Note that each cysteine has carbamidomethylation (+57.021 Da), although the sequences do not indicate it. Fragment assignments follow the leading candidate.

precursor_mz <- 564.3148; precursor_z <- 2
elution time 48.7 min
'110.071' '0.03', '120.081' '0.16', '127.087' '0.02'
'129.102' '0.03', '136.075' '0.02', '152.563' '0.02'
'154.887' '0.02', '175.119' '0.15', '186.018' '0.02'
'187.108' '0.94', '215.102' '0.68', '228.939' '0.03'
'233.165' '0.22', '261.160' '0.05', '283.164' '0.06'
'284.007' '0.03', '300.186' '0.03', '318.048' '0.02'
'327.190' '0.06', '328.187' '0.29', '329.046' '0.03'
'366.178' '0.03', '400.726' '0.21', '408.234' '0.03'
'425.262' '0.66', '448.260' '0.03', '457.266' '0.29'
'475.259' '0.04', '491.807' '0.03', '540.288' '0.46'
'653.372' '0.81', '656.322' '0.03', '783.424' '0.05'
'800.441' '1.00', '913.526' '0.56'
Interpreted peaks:
mz,ion
110.071,immonium H
120.081,immonium F
175.119,y1
187.108,a2
215.102,b2
233.165,LF-CO internal
261.160,LF internal
327.190,y5^2
328.187,b3
366.178,LDH internal
400.726,y6^2
408.234,y3-NH3
425.262,y3
448.260,y7-H2O^2
457.266,y7^2
475.259,b4
540.288,y4
653.372,y5
800.441,y6
913.526,y7
Suggested sequence: DVLFLDHIR
Match probability: 99%
Intensity explained: 94%
Source protein: Protein phosphatase 1 regulatory subunit 27 (PPP1R27, Q86WC6)
Position in protein: 31-39
Taxon: Homo sapiens
Residues the ladder does not order: D1-V2, H7-I8

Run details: Origin (species): Homo sapiens. The spectra were recorded with HCD fragmentation.